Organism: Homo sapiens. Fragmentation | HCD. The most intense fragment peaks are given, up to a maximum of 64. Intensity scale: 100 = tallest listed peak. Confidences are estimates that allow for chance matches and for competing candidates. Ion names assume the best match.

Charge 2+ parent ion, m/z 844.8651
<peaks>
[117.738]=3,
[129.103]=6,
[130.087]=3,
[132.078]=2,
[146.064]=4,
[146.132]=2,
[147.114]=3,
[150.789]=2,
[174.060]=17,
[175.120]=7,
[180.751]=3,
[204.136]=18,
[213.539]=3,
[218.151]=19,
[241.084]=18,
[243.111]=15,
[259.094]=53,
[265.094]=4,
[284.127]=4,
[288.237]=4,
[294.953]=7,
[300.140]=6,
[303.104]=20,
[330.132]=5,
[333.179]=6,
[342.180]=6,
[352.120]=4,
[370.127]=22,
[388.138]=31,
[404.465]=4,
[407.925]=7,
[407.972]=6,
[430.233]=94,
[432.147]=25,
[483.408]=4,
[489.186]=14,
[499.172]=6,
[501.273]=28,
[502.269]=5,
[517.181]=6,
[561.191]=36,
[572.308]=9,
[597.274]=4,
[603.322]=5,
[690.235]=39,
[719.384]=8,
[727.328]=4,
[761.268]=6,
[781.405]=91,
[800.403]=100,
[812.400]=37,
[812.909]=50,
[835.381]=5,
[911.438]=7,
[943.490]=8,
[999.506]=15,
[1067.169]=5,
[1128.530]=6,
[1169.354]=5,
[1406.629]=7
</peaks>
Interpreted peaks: 147.114 -> y1, 204.136 -> y2, 333.179 -> y3, 430.233 -> y4, 501.273 -> y5, 572.308 -> y6, 800.403 -> y8, 999.506 -> y10, 174.060 -> b1, 303.104 -> b2, 432.147 -> b3, 561.191 -> b4, 690.235 -> b5, 761.268 -> b6, 129.103 -> y1-H2O, 130.087 -> y1-NH3, 911.438 -> y9-NH3, 146.064 -> a1, 241.084 -> int. EE-H2O, 259.094 -> int. EE, 284.127 -> int. PEG, 300.140 -> int. PMA, 330.132 -> int. EEA, 370.127 -> int. EEE-H2O, 388.138 -> int. EEE, 517.181 -> int. EEEE, 597.274 -> int. PMAAPE
Suggested sequence: [Acetyl]-MEEEEAQPMAAPEGK
Estimated probability: 99%
Mods: acetylation on the N-terminus
Molecular formula: C69H109N17O28S2
Monoisotopic mass: 1687.7069 Da
Mass error: +5.2 ppm
Cleavages seen: 13 of 14
From protein: EP300-interacting inhibitor of differentiation 1 (EID1, Q9Y6B2)